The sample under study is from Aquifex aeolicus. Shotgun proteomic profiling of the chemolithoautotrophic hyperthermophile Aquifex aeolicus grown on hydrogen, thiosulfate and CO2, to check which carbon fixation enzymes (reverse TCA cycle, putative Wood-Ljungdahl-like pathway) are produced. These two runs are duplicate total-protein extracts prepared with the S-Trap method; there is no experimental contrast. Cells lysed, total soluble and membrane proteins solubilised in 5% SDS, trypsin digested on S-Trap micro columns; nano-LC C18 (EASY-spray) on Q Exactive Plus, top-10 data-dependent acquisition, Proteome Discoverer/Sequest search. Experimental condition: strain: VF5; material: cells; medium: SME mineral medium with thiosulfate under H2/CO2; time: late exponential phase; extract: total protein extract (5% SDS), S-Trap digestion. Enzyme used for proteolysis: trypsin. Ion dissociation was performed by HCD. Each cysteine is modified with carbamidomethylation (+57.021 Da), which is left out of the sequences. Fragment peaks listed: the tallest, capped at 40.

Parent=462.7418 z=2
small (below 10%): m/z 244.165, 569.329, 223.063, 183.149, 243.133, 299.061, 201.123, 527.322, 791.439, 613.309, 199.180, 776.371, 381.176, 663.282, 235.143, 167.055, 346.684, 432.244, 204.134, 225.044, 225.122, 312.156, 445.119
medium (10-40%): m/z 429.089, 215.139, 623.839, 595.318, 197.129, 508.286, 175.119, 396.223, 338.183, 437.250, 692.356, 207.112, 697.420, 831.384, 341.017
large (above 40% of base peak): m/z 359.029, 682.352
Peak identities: 175.119 is y1 | 338.183 is y2 | 437.250 is y3 | 508.286 is y4 | 595.318 is y5 | 682.352 is y6 | 243.133 is b2 | 225.122 is b2-H2O | 312.156 is b3-H2O | 215.139 is a2
Putative peptide: ELSSAVYR
Estimated confidence: very strong
Elemental formula: C40H65N11O14
Precursor error: -2.4 ppm
Explained intensity: 31%
Cleavages seen: 6 of 7
Observed mass: 923.469 Da